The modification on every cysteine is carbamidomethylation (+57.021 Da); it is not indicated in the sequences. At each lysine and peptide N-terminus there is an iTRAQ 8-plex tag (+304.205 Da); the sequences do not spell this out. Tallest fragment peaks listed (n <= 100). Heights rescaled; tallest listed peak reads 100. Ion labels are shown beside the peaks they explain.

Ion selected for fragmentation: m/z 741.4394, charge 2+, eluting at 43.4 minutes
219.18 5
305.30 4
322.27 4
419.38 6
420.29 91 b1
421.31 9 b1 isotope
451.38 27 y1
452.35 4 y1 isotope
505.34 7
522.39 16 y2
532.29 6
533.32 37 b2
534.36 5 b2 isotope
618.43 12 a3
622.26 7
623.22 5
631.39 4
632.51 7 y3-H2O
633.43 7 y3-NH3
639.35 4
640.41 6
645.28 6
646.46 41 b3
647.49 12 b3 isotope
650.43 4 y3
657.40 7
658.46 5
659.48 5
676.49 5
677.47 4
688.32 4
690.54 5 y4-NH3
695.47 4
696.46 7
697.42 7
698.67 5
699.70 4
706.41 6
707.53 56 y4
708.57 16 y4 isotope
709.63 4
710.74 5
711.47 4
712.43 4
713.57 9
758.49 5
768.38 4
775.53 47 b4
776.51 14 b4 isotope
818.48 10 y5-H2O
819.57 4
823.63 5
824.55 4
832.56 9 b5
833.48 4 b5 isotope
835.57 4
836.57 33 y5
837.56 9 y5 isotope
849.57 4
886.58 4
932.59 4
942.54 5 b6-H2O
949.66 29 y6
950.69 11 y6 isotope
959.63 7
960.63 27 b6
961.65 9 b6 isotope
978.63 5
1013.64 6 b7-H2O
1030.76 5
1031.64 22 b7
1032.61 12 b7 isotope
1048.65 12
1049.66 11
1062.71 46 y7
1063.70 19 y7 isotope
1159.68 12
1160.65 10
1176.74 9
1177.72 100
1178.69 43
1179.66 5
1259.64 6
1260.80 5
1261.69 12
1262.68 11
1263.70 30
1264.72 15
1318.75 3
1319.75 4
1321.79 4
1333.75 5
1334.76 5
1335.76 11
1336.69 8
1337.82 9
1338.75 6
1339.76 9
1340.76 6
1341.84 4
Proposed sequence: DLLEGQAK [99%]
Intensity explained: 54%; Bond coverage: 7 of 7

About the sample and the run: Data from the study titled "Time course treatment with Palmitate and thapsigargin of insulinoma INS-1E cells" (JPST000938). The sample was obtained from Rattus rattus. Sample details: material: INS-1E insulinoma cells; strain: INS-1E. The protease here was trypsin. Peptides were fragmented with CID and the spectra were recorded on LTQ Orbitrap Velos. MS2 resolution: low (0.5 m/z tolerance).